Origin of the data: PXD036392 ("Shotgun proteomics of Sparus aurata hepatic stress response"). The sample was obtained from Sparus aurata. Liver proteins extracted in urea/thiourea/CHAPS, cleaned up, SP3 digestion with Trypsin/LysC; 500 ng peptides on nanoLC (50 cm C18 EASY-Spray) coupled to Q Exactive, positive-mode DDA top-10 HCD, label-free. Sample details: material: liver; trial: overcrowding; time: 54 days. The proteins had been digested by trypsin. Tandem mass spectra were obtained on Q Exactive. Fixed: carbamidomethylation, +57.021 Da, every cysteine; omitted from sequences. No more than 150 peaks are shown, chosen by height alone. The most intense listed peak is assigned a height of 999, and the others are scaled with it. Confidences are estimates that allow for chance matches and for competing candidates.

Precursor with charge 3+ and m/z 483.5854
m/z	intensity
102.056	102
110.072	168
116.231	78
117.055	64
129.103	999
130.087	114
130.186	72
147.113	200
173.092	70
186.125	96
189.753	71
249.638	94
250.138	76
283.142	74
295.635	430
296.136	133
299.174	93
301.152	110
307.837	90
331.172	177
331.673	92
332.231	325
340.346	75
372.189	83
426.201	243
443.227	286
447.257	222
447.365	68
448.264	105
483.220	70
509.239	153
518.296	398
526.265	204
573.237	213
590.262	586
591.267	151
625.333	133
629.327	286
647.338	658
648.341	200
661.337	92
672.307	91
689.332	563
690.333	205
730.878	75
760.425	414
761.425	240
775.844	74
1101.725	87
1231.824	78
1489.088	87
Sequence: KAENM[Oxidation]VIEAN[Deamidated]GKK
Confidence in the match: 99%
Formula: C60H105N17O22S
Theoretical neutral mass: 1447.7341 Da
Matched intensity: 80%
From protein: Hydroxy-delta-5-steroid dehydrogenase, 3 beta- and steroid delta-isomerase (HSD3B7, A0A671Y9V7)
Species: Sparus aurata
Neutral mass: 1447.734 Da
Order not fixed by the main ion series: K1-N4, G11-K12
Ion assignments: 102.056 = immonium E, 129.103 = y1-18, 130.087 = y1-17, 147.113 = y1, 186.125 = internal-GK, 295.635 = b5^2+, 296.136 = b5^2+ isotope, 301.152 = internal-N[Deamidated]GK, 332.231 = y3, 372.189 = internal-AN[Deamidated]GK, 426.201 = b4-17, 443.227 = b4, 447.257 = y4, 448.264 = y4 isotope, 518.296 = y5, 526.265 = b5-64, 573.237 = b5-17, 590.262 = b5, 591.267 = b5 isotope, 625.333 = b6-64, 629.327 = y6-18, 647.338 = y6, 648.341 = y6 isotope, 661.337 = a6, 672.307 = b6-17, 689.332 = b6, 690.333 = b6 isotope, 760.425 = y7, 761.425 = y7 isotope